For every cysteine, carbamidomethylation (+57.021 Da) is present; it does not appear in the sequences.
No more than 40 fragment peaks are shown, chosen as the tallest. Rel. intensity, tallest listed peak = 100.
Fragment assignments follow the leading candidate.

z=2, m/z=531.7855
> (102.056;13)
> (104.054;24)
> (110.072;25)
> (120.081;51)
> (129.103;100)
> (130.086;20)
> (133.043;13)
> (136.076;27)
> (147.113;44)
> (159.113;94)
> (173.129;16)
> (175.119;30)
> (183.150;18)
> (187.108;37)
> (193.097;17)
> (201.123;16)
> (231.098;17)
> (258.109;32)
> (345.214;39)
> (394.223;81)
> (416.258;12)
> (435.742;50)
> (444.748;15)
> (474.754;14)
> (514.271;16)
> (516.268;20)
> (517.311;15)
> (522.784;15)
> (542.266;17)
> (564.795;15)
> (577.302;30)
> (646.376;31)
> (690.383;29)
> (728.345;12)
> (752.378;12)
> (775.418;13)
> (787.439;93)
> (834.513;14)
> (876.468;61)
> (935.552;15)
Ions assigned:
ion	m/z
immonium E	102.056
y1-H2O	129.103
y1-NH3	130.086
y1	147.113
a2	159.113
b2	187.108
y5-NH3	516.268
parent-H2O 2+	522.784
y6	646.376
y7	775.418
y8	876.468
Rank 1: SVTELGESLK
Conf.: highly likely
Modified residues: none | Molecular formula: C45H79N11O18 | Intensity explained: 37% | Source protein: Dystrophin (Dmd, P11531) | Protein's organism: Mus musculus

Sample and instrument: The sample analysed here came from Mus musculus. Sample conditions: genotype: wild type; health: healthy. The sample was digested using trypsin. Mass spectrometer Q Exactive HF-X, fragmentation HCD.